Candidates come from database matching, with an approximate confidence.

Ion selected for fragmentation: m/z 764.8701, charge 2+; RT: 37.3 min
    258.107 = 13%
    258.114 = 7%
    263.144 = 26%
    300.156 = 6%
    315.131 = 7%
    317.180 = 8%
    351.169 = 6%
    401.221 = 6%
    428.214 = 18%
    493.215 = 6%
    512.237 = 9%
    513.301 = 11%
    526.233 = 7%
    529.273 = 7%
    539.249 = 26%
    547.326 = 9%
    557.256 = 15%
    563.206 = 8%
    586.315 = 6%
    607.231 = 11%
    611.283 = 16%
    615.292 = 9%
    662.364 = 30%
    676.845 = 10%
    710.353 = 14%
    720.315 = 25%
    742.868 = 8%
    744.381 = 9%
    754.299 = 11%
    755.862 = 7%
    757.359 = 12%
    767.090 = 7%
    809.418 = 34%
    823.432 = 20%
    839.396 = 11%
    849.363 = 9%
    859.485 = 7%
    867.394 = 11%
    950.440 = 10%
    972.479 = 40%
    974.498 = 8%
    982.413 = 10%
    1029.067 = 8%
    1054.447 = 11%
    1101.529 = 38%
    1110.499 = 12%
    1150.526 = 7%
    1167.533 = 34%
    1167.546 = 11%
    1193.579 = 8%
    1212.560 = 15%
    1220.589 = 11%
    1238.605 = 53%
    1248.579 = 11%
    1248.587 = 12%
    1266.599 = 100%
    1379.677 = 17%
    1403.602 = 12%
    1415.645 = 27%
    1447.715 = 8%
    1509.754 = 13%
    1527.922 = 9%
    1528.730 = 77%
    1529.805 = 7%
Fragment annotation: {"y2 +LM": 263.14, "y5 +KGV": 547.33, "y6 +D": 662.36, "y7 +F": 809.42, "y8 +Y": 972.48, "y9 +E": 1101.53, "y10^2+ +Q": 615.29, "y12 +GE": 1415.65, "b3 +IGE": 300.16, "b4 +Q": 428.21, "b5 +E": 557.26, "b6 +Y": 720.32, "b7 +F": 867.39, "b8 +D": 982.41, "b9 +K": 1110.50, "b10 +G": 1167.53, "b11 +V": 1266.60, "b12 +L": 1379.68, "y4-H2O": 401.22, "y10-NH3": 1212.56, "b5-H2O": 539.25, "b7-H2O": 849.36, "b10-NH3": 1150.53, "b11-H2O": 1248.59, "a7": 839.40, "a11": 1238.61, "prec-H2O^2+": 755.86, "prec": 1528.73, "int(EQ)": 258.11, "int(GEQ)": 315.13}
First choice: IGEQEYFDKGVLM - 99%
Mods: none | Chemical formula: C69H105N15O22S | Monoisotopic mass: 1527.7279 Da | Share of listed intensity explained: 68% | Species: Escherichia coli | Measured neutral mass: 1527.726 Da | Order taken from the database: G2-E3

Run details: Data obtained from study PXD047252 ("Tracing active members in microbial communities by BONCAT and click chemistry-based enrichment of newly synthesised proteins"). Species in the dataset: Saccharomyces cerevisiae and Escherichia coli str. K-12 substr. W3110. The sample: extract: newly synthesised protein eluate (amino acid-blocked streptavidin beads). Proteolytic enzyme: trypsin. Acquired on Bruker Daltonics timsTOF series.